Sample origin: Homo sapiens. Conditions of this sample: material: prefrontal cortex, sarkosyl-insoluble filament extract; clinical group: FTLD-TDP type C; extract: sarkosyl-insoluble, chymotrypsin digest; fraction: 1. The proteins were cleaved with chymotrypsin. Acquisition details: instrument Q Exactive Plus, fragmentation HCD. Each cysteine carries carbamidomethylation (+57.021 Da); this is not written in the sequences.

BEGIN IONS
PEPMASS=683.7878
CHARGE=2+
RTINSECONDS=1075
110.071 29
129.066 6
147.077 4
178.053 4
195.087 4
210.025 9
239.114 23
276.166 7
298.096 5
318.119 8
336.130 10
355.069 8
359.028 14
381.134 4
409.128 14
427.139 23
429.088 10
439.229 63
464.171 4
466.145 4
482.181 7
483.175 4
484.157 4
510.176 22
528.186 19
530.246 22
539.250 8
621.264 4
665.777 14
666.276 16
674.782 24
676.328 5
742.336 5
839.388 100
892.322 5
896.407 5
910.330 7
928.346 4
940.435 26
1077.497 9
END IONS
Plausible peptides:
  ECHTPSTDTRY (99%)
Calculated mass: 1365.5619 Da
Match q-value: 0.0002
Source protein: Immunoglobulin superfamily member 8 (IGSF8, Q969P0)
Protein positions: 126-136
Species: Homo sapiens
Precursor neutral mass: 1365.561 Da
Order not shown by the fragments: E1-C2, S6-D8, T9-Y11
Assignments: 439.229 -> y3, 742.336 -> y6, 839.388 -> y7, 940.435 -> y8, 1077.497 -> y9, 539.250 -> y9++, 427.139 -> b3, 528.186 -> b4, 928.346 -> b8, 530.246 -> y9-H2O++, 409.128 -> b3-H2O, 510.176 -> b4-H2O, 910.330 -> b8-H2O, 674.782 -> precursor-H2O++, 239.114 -> int. HT, 298.096 -> int. CH, 110.071 -> immonium H